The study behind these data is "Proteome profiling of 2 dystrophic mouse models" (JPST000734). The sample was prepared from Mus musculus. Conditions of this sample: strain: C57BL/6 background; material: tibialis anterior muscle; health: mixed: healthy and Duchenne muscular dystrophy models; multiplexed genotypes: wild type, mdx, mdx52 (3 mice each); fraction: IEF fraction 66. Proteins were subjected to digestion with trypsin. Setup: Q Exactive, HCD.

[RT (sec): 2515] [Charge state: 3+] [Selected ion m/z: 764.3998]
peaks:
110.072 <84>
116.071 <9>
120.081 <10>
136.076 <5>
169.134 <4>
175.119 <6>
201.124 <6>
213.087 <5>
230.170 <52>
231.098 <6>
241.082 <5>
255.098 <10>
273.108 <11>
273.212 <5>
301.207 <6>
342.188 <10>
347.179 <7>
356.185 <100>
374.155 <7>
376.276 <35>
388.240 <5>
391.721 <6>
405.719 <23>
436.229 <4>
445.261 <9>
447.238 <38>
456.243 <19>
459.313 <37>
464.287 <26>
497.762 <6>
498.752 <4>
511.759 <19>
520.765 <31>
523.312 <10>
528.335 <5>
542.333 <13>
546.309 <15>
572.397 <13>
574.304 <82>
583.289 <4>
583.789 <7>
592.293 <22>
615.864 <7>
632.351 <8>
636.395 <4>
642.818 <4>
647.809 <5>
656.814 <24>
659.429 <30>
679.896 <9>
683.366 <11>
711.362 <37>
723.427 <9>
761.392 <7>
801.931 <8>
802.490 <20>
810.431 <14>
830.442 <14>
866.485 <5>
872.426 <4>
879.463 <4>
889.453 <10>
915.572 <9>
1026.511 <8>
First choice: (tmt)-ASGEHVTEE(me)EIE(me)SLM(ox)K(tmt) (moderate) or (tmt)-ASGEHVTE(me)EEIE(me)SLM(ox)K(tmt) (very weak)
Protein match: Troponin C, skeletal muscle (Tnnc2, P20801)
Position in protein: 122-137
Precursor neutral mass: 2290.178 Da
Fragment assignments for the first candidate: H immonium = 110.072, int. VT = 201.124, int. TE-H2O = 213.087, cleaved tag = 230.170, int. TE = 231.098, int. EE(me)-H2O = 255.098, int. EE(me) = 273.108, a1 = 273.212, b1 = 301.207, b5-H2O++ = 347.179, b5++ = 356.185, int. TEE(me) = 374.155, y1 = 376.276, b2 = 388.240, b6++ = 405.719, b3 = 445.261, b7-H2O++ = 447.238, b7++ = 456.243, y2-CH4SO = 459.313, b8-H2O++ = 511.759, b8++ = 520.765, y2 = 523.312, a4 = 546.309, y3-CH4SO = 572.397, b4 = 574.304, b9-H2O++ = 583.289, b9++ = 592.293, y3 = 636.395, b10-H2O++ = 647.809, b10++ = 656.814, y4-CH4SO = 659.429, a5 = 683.366, b5 = 711.362, y4 = 723.427, y5-CH4SO = 802.490, b6 = 810.431, y5 = 866.485, y6-CH4SO = 915.572